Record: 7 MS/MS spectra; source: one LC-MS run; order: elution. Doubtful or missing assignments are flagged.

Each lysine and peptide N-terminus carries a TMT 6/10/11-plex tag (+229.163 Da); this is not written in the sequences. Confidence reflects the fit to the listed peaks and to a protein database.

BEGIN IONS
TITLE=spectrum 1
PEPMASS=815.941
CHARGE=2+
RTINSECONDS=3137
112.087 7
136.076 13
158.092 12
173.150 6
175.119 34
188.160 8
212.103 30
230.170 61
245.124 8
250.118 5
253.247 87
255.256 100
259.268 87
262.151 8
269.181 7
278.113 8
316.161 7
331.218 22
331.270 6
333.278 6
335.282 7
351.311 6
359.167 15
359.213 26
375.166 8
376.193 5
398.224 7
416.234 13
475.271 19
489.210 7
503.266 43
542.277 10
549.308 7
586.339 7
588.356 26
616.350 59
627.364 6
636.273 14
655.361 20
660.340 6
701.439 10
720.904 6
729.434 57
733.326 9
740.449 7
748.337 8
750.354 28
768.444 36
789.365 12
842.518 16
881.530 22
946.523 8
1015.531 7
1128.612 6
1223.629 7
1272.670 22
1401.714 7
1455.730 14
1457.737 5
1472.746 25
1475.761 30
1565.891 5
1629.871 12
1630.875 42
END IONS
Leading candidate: EGSLLLPH(ox)YNSR (30%) / EGSLLLP(ox)HYNSR (20%) / EGSILLP(ox)HYNSR (20%)
Annotated peaks, assuming the first: 112.087 Imm-R-NH3; 136.076 Imm-Y; 158.092 y1-NH3; 175.119 y1; 230.170 intact tag; 245.124 y2-NH3; 262.151 y2; 331.218 a1; 359.167 y3-NH3; 359.213 b1; 376.193 y3; 398.224 b2-H2O; 416.234 b2; 475.271 a3; 503.266 b3; 588.356 a4; 616.350 b4; 701.439 a5; 729.434 b5; 789.365 y6; 842.518 b6; 1015.531 y8; 1128.612 y9; 1272.670 y11; 1630.875 prec

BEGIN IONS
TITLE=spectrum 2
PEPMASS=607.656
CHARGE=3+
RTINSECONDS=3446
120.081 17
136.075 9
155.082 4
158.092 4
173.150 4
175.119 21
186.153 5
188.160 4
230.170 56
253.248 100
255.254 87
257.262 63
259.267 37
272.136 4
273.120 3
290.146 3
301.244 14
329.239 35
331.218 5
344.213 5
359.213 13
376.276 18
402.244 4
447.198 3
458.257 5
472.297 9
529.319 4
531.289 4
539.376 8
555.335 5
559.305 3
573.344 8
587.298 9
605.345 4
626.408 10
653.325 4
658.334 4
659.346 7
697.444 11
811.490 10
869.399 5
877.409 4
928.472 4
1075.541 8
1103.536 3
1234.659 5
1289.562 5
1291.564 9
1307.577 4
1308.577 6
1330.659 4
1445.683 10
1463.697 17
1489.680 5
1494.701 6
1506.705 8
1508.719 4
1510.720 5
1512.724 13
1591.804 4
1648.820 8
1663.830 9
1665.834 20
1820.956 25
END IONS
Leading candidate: no peptide assigned

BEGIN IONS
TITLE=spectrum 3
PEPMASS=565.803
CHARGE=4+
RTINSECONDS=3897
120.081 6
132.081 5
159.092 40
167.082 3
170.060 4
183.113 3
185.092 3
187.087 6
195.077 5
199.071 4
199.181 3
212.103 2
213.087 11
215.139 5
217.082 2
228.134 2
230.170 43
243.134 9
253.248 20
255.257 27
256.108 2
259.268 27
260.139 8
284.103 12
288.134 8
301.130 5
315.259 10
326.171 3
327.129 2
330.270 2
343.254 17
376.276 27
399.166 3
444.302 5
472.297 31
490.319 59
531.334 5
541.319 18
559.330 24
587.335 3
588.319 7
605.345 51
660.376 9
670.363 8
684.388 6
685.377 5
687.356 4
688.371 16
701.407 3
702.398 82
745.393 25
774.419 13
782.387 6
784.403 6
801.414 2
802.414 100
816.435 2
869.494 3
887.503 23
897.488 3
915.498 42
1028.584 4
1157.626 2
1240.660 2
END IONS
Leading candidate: IESEGGLIETWNPN(deam)NK (98%)
Annotated peaks: 159.092 Imm-W; 185.092 internal-PN(deam)-CO; 199.071 internal-ES-H2O; 212.103 internal-NP; 213.087 internal-PN(deam); 215.139 internal-IE-CO; 217.082 internal-ES; 228.134 internal-GGL; 230.170 intact tag; 243.134 internal-IE; 260.139 internal-TW-CO; 288.134 internal-TW; 301.130 internal-WN; 315.259 a1; 327.129 internal-NPN(deam); 343.254 b1; 376.276 y1; 444.302 a2; 472.297 b2; 490.319 y2; 531.334 a3; 541.319 b3-H2O; 559.330 b3; 587.335 y3-H2O; 588.319 y3-NH3; 605.345 y3; 660.376 a4; 670.363 b4-H2O; 684.388 y4-H2O; 685.377 y4-NH3; 688.371 b4; 702.398 y4; 745.393 b5; 774.419 a6; 784.403 b6-H2O; 802.414 b6; 816.435 y5; 887.503 a7; 897.488 b7-H2O; 915.498 b7; 1028.584 b8; 1157.626 b9; 1240.660 b10-H2O

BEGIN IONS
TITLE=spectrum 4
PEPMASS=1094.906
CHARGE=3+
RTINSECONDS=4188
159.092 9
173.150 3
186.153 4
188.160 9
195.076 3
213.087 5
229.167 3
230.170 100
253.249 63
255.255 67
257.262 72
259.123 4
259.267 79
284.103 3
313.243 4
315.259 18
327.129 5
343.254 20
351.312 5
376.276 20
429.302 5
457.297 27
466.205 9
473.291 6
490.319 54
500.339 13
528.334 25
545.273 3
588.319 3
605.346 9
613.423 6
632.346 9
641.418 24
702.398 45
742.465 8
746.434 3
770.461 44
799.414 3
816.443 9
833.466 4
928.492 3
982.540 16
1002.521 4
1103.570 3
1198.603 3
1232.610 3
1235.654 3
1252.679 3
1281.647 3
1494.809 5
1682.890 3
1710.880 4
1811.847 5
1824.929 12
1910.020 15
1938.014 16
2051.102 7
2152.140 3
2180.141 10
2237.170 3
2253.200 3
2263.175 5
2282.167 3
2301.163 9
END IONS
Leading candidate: LNALEPDNRIESEGGLIETWNPN(deam)NK (99%)
Protein: Legumin A2 (LEGA2, P15838); Taxon: Pisum sativum
Annotated peaks: 159.092 Imm-W; 213.087 internal-PD; 230.170 intact tag; 315.259 a1; 327.129 internal-PDN; 343.254 b1; 376.276 y1; 429.302 a2; 457.297 b2; 473.291 y2-NH3; 490.319 y2; 500.339 a3; 528.334 b3; 588.319 y3-NH3; 605.346 y3; 613.423 a4; 641.418 b4; 702.398 y4; 742.465 a5; 770.461 b5; 799.414 y5-NH3; 816.443 y5; 982.540 b7; 1002.521 y6; 1103.570 y7; 1232.610 y8; 1235.654 b9-NH3; 1252.679 b9; 1494.809 b11; 1682.890 a13; 1710.880 b13; 1824.929 b15; 1910.020 a16; 1938.014 b16; 2051.102 b17; 2152.140 a18; 2180.141 b18; 2263.175 b19-H2O; 2301.163 y18

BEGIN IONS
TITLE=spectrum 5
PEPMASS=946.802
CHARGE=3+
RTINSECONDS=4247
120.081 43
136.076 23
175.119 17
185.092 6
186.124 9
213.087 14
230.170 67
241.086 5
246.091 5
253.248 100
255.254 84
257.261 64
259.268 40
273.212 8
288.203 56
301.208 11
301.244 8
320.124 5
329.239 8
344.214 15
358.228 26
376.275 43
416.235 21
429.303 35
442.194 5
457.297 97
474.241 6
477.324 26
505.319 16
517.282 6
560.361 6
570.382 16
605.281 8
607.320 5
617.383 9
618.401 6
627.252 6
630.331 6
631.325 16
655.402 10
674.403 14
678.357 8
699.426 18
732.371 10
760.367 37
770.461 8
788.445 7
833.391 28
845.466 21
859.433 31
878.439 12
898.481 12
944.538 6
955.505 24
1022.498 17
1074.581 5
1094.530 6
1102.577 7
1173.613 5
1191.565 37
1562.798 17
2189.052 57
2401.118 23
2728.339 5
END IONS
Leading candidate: AGVPTQDGFAMNVQPSEAEAGFDLR with an M+2 precursor (95%)
Protein: N-acyl-aliphatic-L-amino acid amidohydrolase (KIW84_022447, A0A9D4YEF2); Taxon: Pisum sativum
Annotated peaks: 120.081 Imm-F; 175.119 y1; 230.170 intact tag; 273.212 a1; 288.203 y2; 301.208 b1; 320.124 internal-DGF; 358.228 b2; 429.303 a3; 442.194 internal-PTQD; 457.297 b3; 607.320 y5; 655.402 b5; 678.357 y6; 878.439 y8; 898.481 b7; 955.505 b8; 1074.581 a9; 1102.577 b9; 1173.613 b10; 1191.565 y11

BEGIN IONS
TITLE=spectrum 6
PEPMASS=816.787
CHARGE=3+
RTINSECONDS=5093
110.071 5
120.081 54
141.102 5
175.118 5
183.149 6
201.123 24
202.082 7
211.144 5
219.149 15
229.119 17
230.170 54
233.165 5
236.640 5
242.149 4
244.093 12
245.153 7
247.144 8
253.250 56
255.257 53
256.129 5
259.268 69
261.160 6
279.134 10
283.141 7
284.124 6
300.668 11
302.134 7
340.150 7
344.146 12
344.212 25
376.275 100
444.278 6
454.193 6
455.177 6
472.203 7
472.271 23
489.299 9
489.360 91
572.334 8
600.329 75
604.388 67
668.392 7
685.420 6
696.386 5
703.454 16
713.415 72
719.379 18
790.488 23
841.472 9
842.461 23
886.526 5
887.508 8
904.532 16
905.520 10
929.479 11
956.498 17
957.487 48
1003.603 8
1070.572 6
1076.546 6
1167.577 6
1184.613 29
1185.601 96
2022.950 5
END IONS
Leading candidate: NQQLQ(deam)DLDLFVNSVDLK (50%) / NQQLQ(deam)DLDIFVNSVDIK (50%)
These differ only by I and L, which have the same mass.
Annotated peaks, assuming the first: 120.081 Imm-F; 201.123 internal-DL-CO; 202.082 internal-NS; 219.149 internal-FV-CO; 229.119 internal-DL; 230.170 intact tag; 233.165 internal-LF-CO; 242.149 internal-QL; 247.144 internal-FV; 261.160 internal-LF; 284.124 internal-SVD-H2O; 302.134 internal-SVD; 344.146 internal-DLD; 344.212 b1; 376.275 y1; 444.278 a2; 472.271 b2; 489.360 y2; 572.334 a3; 600.329 b3; 604.388 y3; 685.420 a4; 696.386 b4-NH3; 703.454 y4; 713.415 b4; 790.488 y5; 842.461 b5; 886.526 y6-H2O; 887.508 y6-NH3; 904.532 y6; 957.487 b6; 1003.603 y7; 1070.572 b7; 1167.577 b8-H2O; 1185.601 b8

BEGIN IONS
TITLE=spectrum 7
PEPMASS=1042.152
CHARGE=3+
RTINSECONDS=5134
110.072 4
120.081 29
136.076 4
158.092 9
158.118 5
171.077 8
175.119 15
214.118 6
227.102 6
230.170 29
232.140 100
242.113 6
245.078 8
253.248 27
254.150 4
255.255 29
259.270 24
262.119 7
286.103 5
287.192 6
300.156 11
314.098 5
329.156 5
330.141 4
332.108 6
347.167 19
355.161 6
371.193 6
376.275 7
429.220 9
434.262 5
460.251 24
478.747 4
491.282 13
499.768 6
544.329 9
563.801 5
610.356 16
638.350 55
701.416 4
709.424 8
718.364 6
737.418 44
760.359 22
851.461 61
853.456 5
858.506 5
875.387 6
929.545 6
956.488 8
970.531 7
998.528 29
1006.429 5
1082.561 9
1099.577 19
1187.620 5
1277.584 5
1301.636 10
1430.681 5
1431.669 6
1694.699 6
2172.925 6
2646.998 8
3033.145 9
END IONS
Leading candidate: GFGFVNFTSDESATSALSAMDGQDLN(deam)GR (99%)
Protein: Glycine-rich RNA-binding protein (KIW84_052975, P93486); Taxon: Pisum sativum
Annotated peaks: 120.081 Imm-F; 158.092 y1-NH3; 175.119 y1; 214.118 internal-VN; 230.170 intact tag; 232.140 y2; 245.078 internal-DE; 262.119 internal-NF; 287.192 b1; 314.098 internal-SDE-H2O; 329.156 y3-H2O; 330.141 y3-NH3; 332.108 internal-SDE; 347.167 y3; 434.262 b2; 460.251 y4; 491.282 b3; 610.356 a4; 638.350 b4; 709.424 a5; 737.418 b5; 760.359 y7; 851.461 b6; 875.387 y8; 970.531 a7; 998.528 b7; 1006.429 y9; 1082.561 b8-NH3; 1099.577 b8; 1277.584 y12; 1301.636 b10; 1430.681 b11

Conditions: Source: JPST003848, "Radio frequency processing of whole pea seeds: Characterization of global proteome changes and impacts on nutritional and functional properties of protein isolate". organism=Lathyrus oleraceus subsp. oleraceus. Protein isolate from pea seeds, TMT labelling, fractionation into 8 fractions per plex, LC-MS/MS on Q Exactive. Conditions of this sample: material: seed protein isolate. The proteins underwent trypsin digestion. Acquired on Q Exactive.